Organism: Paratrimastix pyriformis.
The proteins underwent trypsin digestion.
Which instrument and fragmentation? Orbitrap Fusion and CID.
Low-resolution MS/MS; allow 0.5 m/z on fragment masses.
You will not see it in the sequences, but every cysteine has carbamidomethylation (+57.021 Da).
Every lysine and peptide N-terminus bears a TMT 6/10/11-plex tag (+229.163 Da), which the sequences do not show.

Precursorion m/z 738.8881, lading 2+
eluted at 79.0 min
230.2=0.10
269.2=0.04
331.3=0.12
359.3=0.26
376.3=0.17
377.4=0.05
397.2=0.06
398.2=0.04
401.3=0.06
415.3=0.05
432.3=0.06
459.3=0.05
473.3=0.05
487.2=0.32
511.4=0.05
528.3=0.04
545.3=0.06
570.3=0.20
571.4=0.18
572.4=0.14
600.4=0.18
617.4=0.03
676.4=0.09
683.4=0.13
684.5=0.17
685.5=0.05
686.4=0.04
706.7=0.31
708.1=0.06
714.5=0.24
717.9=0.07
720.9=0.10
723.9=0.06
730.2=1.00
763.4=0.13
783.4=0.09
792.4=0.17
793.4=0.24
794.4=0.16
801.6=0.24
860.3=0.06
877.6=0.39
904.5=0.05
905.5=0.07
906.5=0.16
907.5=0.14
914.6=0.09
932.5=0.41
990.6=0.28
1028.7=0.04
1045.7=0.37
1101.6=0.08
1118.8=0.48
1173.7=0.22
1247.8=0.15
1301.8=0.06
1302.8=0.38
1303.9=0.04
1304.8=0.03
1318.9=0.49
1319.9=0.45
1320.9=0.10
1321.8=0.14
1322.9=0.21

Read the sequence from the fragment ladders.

Neutral mass 1475.762 Da (precursor m/z 738.8881, 2+).

From a start of water plus a proton (19.018), the y ions read from the C-terminal end:
y ion 432.3: +413.3 = a gap, not read here
y ion 545.3: +113.0 = L/I
y ion 676.4: +131.1 = M
y ion 763.4: +87.0 = S
y ion 877.6: +114.2 = N
y ion 990.6: +113.0 = L/I
y ion 1118.8: +128.2 = Q
From the final y ion to the full peptide (MH+): 358.0 = E with the terminal +229.16

b series, read from the N-terminus, starting from a proton (1.007):
b1 359.3: +358.3 = E with the terminal +229.16
b2 487.2: +127.9 = Q
b3 600.4: +113.2 = L/I
b4 714.5: +114.1 = N
b5 801.6: +87.1 = S
b6 932.5: +130.9 = M
b7 1045.7: +113.2 = L/I
b8 1173.7: +128.0 = Q
b9 1302.8: +129.1 = E
Step from the last b ion to MH+ less water: 156.0 = R

EQINSMLQER matches; calculated mass 1475.761 Da. The ladders do not distinguish L from I.

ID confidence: confident
Peak labels:
- 432.3: y3
- 545.3: y4
- 676.4: y5
- 763.4: y6
- 877.6: y7
- 990.6: y8
- 1118.8: y9
- 359.3: b1
- 487.2: b2
- 600.4: b3
- 714.5: b4
- 801.6: b5
- 932.5: b6
- 1045.7: b7
- 1173.7: b8
- 1302.8: b9
- 415.3: y3-NH3
- 528.3: y4-NH3
- 860.3: y7-NH3
- 1101.6: y9-NH3
- 783.4: b5-H2O
- 914.6: b6-H2O
- 1028.7: b7-NH3
- 331.3: a1
- 459.3: a2
- 730.2: p-H2O²⁺
- 1303.9: b9+i